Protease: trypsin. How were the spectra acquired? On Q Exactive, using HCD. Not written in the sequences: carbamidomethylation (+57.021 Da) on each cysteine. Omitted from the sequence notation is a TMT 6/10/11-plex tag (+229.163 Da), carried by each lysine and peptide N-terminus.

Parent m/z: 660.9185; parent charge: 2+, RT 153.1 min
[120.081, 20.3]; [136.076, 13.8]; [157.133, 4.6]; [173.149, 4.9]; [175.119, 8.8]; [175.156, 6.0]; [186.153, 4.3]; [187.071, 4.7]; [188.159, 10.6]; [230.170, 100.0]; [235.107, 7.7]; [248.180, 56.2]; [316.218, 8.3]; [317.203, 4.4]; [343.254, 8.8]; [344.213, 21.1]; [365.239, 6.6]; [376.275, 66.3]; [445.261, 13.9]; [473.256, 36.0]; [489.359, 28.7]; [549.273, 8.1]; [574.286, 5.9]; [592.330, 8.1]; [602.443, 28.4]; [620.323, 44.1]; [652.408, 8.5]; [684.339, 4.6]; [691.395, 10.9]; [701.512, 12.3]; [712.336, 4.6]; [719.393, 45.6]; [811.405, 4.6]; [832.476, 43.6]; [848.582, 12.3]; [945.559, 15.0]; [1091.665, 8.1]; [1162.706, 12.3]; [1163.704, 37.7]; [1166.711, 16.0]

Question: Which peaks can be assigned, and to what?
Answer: y1 at 376.275; y2 at 489.359; y3 at 602.443; y4 at 701.512; y5 at 848.582; b1 at 344.213; b2 at 473.256; b3 at 620.323; b4 at 719.393; b5 at 832.476; b6 at 945.559; a1 at 316.218; a2 at 445.261; a3 at 592.330; a4 at 691.395; prec-NH3²⁺ at 652.408; imm. F at 120.081; cleaved tag at 230.170

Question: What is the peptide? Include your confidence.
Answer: NEFVLIK
Assignment confidence: 0.98

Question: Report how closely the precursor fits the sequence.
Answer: Computed m/z 660.9182, giving +0.4 ppm error.

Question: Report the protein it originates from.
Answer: Keratin, type II cytoskeletal 8 (KRT8, P05787), residues 191 to 197 (shared; other genes: 1).